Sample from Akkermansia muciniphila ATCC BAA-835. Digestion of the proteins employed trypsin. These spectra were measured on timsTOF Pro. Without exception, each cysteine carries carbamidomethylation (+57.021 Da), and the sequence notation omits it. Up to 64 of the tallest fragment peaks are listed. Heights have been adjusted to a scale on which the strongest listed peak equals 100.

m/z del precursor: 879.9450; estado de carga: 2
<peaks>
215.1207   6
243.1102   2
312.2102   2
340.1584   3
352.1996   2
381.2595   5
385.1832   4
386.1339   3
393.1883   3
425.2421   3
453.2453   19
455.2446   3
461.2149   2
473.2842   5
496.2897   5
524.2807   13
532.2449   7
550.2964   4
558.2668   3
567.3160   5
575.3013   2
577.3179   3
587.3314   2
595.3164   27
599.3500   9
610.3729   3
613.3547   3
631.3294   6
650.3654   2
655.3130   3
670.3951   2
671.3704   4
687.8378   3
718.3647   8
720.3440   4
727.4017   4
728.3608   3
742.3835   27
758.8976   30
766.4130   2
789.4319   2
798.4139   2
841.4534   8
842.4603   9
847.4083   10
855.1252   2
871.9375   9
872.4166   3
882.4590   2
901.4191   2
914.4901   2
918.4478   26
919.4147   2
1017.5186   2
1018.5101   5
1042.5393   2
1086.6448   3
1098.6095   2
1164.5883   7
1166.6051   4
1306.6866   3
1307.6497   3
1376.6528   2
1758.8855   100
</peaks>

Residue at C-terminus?
The residue is arginine (R).

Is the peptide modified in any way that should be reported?
No modifications to list.

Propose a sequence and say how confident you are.
1. GGGAPIAAFVAEMNNLAR (prob. 0.99)

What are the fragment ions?
b4 (243.1102) | b5 (340.1584) | b6 (453.2453) | y4 (473.2842) | a7 (496.2897) | b7 (524.2807) | b8-H2O (577.3179) | y5 (587.3314) | b8 (595.3164) | y6 (718.3647) | b9 (742.3835) | y14²⁺ (758.8976) | b10 (841.4534) | y7 (847.4083) | y8-NH3 (901.4191) | y8 (918.4478) | y9 (1017.5186) | y10 (1164.5883) | precursor (1758.8855)

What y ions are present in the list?
y4, y5, y6, y7, y8, y9, y10 and y14.

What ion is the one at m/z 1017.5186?
That peak, m/z 1017.5186, is y9: the last 9 residues (VAEMNNLAR), charge 1+.